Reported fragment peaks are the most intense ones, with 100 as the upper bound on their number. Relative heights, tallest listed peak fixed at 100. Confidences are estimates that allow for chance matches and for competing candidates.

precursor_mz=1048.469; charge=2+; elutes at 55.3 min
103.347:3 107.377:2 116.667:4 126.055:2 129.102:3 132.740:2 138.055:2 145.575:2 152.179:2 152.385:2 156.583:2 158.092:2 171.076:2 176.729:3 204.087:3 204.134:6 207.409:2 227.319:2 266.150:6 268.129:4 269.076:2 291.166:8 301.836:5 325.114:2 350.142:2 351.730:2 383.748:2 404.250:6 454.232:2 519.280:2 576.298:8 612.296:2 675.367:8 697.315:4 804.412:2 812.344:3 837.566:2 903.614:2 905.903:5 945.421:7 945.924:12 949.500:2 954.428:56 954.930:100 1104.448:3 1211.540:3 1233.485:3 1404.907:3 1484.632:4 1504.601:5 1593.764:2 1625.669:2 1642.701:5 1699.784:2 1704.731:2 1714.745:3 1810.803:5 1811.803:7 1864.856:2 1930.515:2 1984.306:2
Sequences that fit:
1. TSPPAGTGTDDEYEVGDLSGK: near certain, 99%
Modifications: none | Formula: C87H134N22O38 | Share of listed intensity explained: 74% | Bond coverage: 12 of 20 | From protein: Putative serine/threonine-protein kinase (AWC38_SpisGene21655, A0A2B4RCV4)
Identified fragments:
y2	204.134
y3	291.166
y4	404.250
y5	519.280
y6	576.298
y7	675.367
y8	804.412
y11	1211.540
y14	1484.632
y16	1642.701
y18	1810.803
y18(2+)	905.903
y19(2+)	954.428
b5	454.232
b7	612.296
y1-18	129.102
y16-17	1625.669
y19-18(2+)	945.421
y19-17(2+)	945.924
b2-18	171.076
b3-18	268.129
internal PPA	266.150
y19(2+) isotope	954.930
y18 isotope	1811.803

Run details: This sample is of Stylophora pistillata origin. Sample conditions: material: skeleton (cleaned skeletal powder); treatment: BS3 cross-linking; extract: EDTA-soluble skeletal organic matrix. The peptides come from proteins digested with trypsin. Spectrometer: Q Exactive HF.